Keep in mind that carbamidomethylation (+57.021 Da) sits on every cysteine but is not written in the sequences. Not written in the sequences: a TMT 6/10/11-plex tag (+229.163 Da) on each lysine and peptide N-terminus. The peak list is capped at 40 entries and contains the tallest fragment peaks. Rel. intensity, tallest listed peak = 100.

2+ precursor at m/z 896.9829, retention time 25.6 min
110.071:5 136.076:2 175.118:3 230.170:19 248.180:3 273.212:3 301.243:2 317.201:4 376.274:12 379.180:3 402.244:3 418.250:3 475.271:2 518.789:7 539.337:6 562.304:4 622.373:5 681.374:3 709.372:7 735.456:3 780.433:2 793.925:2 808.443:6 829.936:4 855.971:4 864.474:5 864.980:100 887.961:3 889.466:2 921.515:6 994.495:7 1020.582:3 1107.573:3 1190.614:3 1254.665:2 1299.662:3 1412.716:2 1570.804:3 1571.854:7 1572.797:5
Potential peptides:
  STGSFVGELM[+15.9949]YK [0.99]
Chemical formula: C75[13C]8H131N15[15N]2O24S
Intensity explained: 70%
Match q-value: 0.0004
Precursor neutral mass: 1791.951 Da
Order not fixed by the main ion series: G7-E8
Ion assignments: 864.980 p-CH4SO++ | 230.170 intact tag | 376.274 y1 | 709.372 b5 | 994.495 b8 | 539.337 y2 | 808.443 b6 | 622.373 y3-CH4SO | 562.304 b4 | 317.201 b1 | 887.961 p-H2O++ | 1107.573 b9 | 735.456 y4-CH4SO | 681.374 a5 | 418.250 b2 | 136.076 imm Y | 475.271 b3

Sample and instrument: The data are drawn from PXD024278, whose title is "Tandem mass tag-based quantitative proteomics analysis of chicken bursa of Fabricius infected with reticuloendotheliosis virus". Taxonomy: Gallus gallus. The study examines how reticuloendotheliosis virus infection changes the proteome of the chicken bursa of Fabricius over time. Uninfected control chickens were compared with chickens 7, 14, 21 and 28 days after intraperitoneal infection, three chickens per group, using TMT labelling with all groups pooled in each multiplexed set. Conditions of this sample: strain: specific-pathogen-free chicken; material: bursa of Fabricius; fraction: 5. Proteolysis: trypsin. Instrument used: Q Exactive Plus. Fragmentation used: HCD.